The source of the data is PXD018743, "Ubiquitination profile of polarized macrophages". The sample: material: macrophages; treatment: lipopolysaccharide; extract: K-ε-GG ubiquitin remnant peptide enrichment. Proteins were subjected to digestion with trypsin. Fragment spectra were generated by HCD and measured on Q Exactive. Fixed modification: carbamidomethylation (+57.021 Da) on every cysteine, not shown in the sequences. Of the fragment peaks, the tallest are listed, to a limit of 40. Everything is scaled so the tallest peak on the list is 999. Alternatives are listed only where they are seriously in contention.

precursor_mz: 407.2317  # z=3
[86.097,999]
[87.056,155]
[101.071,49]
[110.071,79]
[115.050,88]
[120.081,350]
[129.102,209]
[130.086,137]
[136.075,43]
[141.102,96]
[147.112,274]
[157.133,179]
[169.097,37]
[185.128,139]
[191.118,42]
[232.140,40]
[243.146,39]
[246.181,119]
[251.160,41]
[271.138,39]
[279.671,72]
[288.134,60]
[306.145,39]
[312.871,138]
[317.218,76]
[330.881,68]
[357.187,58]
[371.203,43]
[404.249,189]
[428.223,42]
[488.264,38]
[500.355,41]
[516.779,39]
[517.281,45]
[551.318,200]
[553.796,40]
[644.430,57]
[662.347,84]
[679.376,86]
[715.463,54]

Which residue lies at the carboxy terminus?
Lysine (K).

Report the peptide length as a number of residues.
10 residues.

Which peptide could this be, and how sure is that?
- IANK[GG]QFSAVK (prob. 99%)

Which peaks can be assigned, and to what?
86.097 imm(L/I)
87.056 imm(N)
101.071 imm(Q)
120.081 imm(F)
129.102 y1-H2O
130.086 y1-NH3
147.112 y1
157.133 a2
185.128 b2
246.181 y2
288.134 internal FSA-H2O
306.145 internal FSA
317.218 y3
357.187 internal NK[GG]
371.203 internal K[GG]Q
404.249 y4
428.223 internal ANK[GG]
551.318 y5
553.796 y9(2+)
662.347 y6-NH3
679.376 y6

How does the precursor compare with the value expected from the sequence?
We calculate m/z 407.2313, so the error is +1.0 ppm.

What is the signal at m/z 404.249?
The peak at m/z 404.249 comes from y4, that is, the last 4 residues (SAVK), charge 1+.

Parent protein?
Replication protein A 70 kDa DNA-binding subunit (Rpa1, Q8VEE4), residues 273 to 282.

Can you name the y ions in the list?
y1, y2, y3, y4, y5, y6 and y9.